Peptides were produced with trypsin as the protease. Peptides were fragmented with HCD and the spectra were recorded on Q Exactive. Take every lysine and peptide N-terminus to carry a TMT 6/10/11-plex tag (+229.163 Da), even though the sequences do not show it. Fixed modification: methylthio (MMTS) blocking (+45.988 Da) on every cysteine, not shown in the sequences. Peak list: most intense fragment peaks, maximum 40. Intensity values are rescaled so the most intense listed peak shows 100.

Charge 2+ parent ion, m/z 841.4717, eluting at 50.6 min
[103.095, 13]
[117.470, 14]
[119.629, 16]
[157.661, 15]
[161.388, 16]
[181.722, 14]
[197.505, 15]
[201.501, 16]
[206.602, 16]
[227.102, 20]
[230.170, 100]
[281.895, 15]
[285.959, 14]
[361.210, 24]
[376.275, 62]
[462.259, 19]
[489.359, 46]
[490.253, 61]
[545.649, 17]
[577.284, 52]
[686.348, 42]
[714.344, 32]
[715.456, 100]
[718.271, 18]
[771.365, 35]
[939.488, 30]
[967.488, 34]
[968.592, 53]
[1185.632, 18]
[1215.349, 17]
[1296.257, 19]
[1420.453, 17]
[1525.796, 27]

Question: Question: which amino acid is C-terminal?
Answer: That is lysine (K).

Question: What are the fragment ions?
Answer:
376.275,y1
489.359,y2
715.456,y4
968.592,y7
361.210,b1
490.253,b2
577.284,b3
714.344,b4
771.365,b5
967.488,b7
462.259,a2
686.348,a4
939.488,a7
227.102,internal PE
230.170,cleaved tag

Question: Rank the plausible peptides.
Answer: MESHGPVPEIK 0.99

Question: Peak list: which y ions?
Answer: y1, y2, y4 and y7.

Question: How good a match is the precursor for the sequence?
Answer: Calculation gives m/z 841.4710, hence an error of +0.8 ppm.